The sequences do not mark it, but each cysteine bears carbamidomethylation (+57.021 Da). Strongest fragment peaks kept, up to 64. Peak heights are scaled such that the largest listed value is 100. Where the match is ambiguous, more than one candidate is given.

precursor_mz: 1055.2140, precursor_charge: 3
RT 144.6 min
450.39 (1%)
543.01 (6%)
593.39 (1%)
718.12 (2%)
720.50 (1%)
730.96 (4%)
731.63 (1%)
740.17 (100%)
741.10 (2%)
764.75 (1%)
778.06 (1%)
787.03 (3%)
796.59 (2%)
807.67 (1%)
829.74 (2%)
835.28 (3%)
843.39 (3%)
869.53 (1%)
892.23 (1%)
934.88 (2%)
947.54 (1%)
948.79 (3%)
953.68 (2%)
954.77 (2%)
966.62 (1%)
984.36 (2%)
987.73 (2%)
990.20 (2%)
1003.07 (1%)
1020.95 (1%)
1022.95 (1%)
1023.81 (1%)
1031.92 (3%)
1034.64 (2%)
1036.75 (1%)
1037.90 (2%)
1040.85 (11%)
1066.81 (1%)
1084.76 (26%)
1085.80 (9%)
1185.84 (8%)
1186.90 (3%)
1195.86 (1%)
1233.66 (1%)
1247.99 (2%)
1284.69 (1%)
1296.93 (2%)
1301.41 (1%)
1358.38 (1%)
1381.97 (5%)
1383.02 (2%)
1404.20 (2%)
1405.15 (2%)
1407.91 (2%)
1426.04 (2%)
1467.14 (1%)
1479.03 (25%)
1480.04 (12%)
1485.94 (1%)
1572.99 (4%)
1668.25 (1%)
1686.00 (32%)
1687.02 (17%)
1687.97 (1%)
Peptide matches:
1) AEDYKISFNDIEFLPPVTPPNNVIAFGR 90%
Molecular formula: C147H219N35O43
Mass error: +5.6 ppm
Bonds covered: 6 of 27
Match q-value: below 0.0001
Protein match: Uncharacterized protein SAV0968 (SAV0968, Q99VC2)
Position in protein: 73-100
Precursor neutral mass: 3162.620 Da
Residues whose order the peaks leave open: A1-F8, N9-F13, P16-V17, P19-R28
Fragment assignments:
ion	m/z
y14(2+)	740.17
b14	1686.00
y10	1084.76
y14	1479.03
b14 iso1	1687.02
y14 iso1	1480.04
b18(2+)	1040.85
y10 iso1	1085.80
y11	1185.84
y10(2+)	543.01
y13	1381.97
b13	1572.99
y11 iso1	1186.90
b13(2+)	787.03
b17(2+)	990.20
b8	954.77
y15(2+)	796.59
y13 iso1	1383.02

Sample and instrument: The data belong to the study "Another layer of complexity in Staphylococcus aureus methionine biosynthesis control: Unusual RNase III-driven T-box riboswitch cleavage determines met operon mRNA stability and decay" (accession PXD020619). Sample from Staphylococcus aureus subsp. aureus str. Newman. Conditions of this sample: strain: Newman; material: cells; medium: chemically defined medium without methionine; treatment: methionine addition after methionine deprivation; dose: 10 mM methionine; time: 60 min after methionine addition; method: Orbitrap Elite, label-free. Digested with trypsin. Method used for fragmentation: CID. Fragment tolerance: 0.5 m/z.